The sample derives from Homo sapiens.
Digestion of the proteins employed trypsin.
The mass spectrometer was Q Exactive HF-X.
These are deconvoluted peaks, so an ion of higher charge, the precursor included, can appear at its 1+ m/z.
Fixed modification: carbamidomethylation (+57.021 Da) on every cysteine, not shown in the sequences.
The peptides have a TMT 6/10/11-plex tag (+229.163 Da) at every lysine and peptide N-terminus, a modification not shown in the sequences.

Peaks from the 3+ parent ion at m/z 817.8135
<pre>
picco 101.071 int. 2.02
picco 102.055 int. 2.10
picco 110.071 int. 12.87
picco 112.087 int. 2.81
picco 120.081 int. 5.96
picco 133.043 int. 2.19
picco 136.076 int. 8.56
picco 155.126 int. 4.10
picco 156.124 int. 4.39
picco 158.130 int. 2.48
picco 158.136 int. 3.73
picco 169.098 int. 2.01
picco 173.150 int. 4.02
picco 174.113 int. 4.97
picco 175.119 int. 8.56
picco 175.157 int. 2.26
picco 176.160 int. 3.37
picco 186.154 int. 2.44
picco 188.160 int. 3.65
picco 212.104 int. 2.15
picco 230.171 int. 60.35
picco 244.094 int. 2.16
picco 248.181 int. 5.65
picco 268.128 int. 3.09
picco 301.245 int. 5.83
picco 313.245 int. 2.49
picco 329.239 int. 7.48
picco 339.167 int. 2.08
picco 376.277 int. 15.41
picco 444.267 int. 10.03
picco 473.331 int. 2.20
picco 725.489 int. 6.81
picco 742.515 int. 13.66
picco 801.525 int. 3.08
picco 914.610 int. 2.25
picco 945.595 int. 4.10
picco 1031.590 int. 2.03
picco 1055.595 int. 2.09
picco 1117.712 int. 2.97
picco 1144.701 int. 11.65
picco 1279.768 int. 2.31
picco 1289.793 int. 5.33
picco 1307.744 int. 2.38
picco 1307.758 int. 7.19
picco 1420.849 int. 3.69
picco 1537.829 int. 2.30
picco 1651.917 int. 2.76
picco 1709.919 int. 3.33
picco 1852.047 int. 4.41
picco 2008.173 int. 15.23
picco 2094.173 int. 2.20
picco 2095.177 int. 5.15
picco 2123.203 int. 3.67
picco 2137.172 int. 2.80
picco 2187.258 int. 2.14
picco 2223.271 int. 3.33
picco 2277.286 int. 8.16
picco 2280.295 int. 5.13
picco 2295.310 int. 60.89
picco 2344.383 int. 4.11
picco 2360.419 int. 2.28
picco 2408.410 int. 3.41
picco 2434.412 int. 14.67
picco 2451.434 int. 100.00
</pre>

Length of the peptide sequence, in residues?
Its length is 14 residues.

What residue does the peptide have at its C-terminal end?
K, that is, lysine.

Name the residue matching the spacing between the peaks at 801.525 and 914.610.
The two peaks differ by 113.085; this matches leucine or isoleucine (L/I), residue mass 113.084.

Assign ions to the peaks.
376.277 is y1+, 742.515 is y4+, 1031.590 is y6+, 1307.744 is y8+, 1537.829 is y10+, 2008.173 is y12+, 2123.203 is y13+, 329.239 is b1+, 444.267 is b2+, 801.525 is b3+, 914.610 is b4+, 1144.701 is b6+, 1307.758 is b7+, 1420.849 is b8+, 1709.919 is b10+, 725.489 is y4-NH3+, 301.245 is a1+, 1279.768 is a7+, 2451.434 is precursor+, 102.055 is immonium E, 112.087 is immonium R-NH3, 133.043 is immonium C(cam), 136.076 is immonium Y, 230.171 is whole tag

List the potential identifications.
VDKITEYLCEPLRK
Confidence: secure, 99%